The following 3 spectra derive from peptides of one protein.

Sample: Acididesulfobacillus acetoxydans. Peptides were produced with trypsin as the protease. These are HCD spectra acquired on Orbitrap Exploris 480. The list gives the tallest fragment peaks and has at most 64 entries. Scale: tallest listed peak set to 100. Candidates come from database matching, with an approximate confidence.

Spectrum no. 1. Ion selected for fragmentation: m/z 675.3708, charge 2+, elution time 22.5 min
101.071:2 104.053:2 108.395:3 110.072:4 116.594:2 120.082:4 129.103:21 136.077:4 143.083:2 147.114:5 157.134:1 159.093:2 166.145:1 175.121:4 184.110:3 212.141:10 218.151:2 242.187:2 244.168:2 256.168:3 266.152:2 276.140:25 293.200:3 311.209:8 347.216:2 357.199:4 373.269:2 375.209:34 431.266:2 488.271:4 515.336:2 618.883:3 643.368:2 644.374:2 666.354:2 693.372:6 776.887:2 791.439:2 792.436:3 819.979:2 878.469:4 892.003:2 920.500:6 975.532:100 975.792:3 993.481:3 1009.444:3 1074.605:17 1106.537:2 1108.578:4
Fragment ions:
* 175.121 = y1 +R
* 515.336 = y4 +LQV
* 644.374 = y5 +E
* 791.439 = y6 +F
* 878.469 = y7 +S
* 975.532 = y8 +P
* 488.271 = y8^2+
* 1074.605 = y9 +V
* 276.140 = b2 +M(+15.99)K
* 375.209 = b3 +V
* 212.141 = b2-64
* 311.209 = b3-64
* 357.199 = b3-18
* 347.216 = a3
* 643.368 = precursor-64^2+
* 666.354 = precursor-18^2+
* 101.071 = imm Q
* 104.053 = imm M
* 120.082 = imm F
Rank 1: M(+15.99)KVPSFELQVR [firm]

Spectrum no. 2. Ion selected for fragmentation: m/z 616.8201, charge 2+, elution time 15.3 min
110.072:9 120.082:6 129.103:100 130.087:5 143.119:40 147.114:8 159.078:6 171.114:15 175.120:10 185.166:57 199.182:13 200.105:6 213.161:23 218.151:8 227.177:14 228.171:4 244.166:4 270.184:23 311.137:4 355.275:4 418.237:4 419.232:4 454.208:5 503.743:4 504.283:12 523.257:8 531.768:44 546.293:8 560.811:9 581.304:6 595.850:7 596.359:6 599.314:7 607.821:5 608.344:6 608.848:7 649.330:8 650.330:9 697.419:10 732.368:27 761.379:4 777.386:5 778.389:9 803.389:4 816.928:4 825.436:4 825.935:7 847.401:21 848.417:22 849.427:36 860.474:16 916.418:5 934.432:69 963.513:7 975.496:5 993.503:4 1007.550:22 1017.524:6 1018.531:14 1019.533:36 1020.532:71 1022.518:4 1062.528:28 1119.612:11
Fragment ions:
* 175.120 = y1 +R
* 546.293 = y4 +ELE
* 732.368 = y5 +W
* 847.401 = y6 +D
* 934.432 = y7 +S
* 1062.528 = y8 +K
* 531.768 = y8^2+
* 581.304 = y9^2+ +V
* 171.114 = b2 +AV
* 916.418 = y7-18
* 523.257 = y8-17^2+
* 143.119 = a2
* 607.821 = precursor-18^2+
Rank 1: AVKSDWELER [firm]

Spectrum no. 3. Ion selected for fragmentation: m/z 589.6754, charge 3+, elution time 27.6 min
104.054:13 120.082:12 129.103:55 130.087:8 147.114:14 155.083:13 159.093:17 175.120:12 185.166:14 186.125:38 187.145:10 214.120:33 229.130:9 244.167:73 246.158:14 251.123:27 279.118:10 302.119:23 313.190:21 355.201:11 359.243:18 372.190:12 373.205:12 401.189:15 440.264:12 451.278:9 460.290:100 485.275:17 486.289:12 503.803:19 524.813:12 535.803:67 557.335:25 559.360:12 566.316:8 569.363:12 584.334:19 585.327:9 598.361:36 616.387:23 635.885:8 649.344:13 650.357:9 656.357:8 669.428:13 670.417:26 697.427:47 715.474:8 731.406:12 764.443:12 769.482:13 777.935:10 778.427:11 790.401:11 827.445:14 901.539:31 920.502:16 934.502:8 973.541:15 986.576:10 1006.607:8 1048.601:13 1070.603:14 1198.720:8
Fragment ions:
* 147.114 = y1 +K
* 244.167 = y2 +P
* 373.205 = y3 +E
* 486.289 = y4 +I
* 557.335 = y5 +A
* 670.417 = y6 +I
* 769.482 = y7 +V
* 973.541 = y9 +GM(+15.99)
* 1070.603 = y10 +P
* 535.803 = y10^2+
* 585.327 = y11^2+ +V
* 372.190 = b4
* 485.275 = b5 +I
* 598.361 = b6 +L
* 697.427 = b7 +V
* 129.103 = y1-18
* 130.087 = y1-17
* 355.201 = y3-18
* 503.803 = y10-64^2+
* 669.428 = a7
* 302.119 = internal PGM(+15.99)
* 401.189 = internal VPGM(+15.99)
* 104.054 = imm M
Rank 1: GAKDILVPGM(+15.99)VIAIEPK [firm]
Likely also present: NVVLDKKFGSPLITNDGVTIAR (4+, m/z 590.09): y1 175.120, b2 214.120, y2 246.158, b3 313.190, y3 359.243, y4 460.290, y5 559.360, y7 731.406

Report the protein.
Creatinase/Aminopeptidase P/Spt16, N-terminal (DEACI_0686, A0A8S0XV61).

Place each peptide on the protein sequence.
MKVPSFELQVR (1-11), AVKSDWELER (134-143), GAKDILVPGMVIAIEPK (343-359).

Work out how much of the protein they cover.
The covered part amounts to 38 of 411 residues (9%).